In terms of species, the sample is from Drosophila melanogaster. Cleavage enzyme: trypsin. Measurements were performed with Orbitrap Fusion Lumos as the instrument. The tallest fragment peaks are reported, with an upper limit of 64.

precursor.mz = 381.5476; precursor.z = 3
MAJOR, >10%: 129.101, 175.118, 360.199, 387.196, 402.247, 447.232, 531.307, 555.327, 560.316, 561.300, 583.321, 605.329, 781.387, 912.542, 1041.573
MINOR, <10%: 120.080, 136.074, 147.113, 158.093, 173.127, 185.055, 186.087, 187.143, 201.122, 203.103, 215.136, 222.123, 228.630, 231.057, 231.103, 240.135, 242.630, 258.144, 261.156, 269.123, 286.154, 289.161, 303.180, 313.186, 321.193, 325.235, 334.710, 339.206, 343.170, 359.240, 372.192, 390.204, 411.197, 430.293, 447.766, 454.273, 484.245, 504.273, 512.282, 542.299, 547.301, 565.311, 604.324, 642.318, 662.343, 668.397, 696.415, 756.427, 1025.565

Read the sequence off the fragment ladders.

The uncharged mass of the precursor at m/z 381.5476 (3+) is 1141.621 Da.

From a start of water plus a proton (19.018), the y ions read from the C-terminal end:
y1 175.118: +156.100 = R
y2 303.180: +128.062 = Q
y3 360.199: +57.019 = G
y4 447.232: +87.033 = S
y5 560.316: +113.084 = L/I
y7 756.427: +196.111 = a gap that fits P + V (order open)
y8 912.542: +156.115 = R
y9 1041.573: +129.031 = E
Delta mass, final y ion to intact peptide (MH+): 101.06 = T

The b ions, taken from the N-terminus, build up from a proton (1.007):
b(n) 387.196: +386.189 = an unread stretch
b(n) 484.245: +97.049 = P
b(n) 583.321: +99.076 = V
b(n) 696.415: +113.094 = L/I

So the match is TERPVLSGQR, and its mass works out to 1141.620 Da. The ladders do not distinguish L from I.

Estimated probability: 99%
Assignments: 158.093 y1-NH3 | 173.127 int. LS-CO | 175.118 y1 | 186.087 int. GQ | 201.122 int. LS | 203.103 a2 | 240.135 int. LSG-H2O | 242.630 b4++ | 258.144 int. LSG | 286.154 y2-NH3 | 303.180 y2 | 321.193 y6-H2O++ | 343.170 y3-NH3 | 360.199 y3 | 387.196 b3 | 447.232 y4 | 447.766 y8-H2O++ | 484.245 b4 | 512.282 y9-H2O++ | 542.299 y5-H2O | 555.327 a5 | 560.316 y5 | 565.311 b5-H2O | 583.321 b5 | 696.415 b6 | 756.427 y7 | 912.542 y8 | 1041.573 y9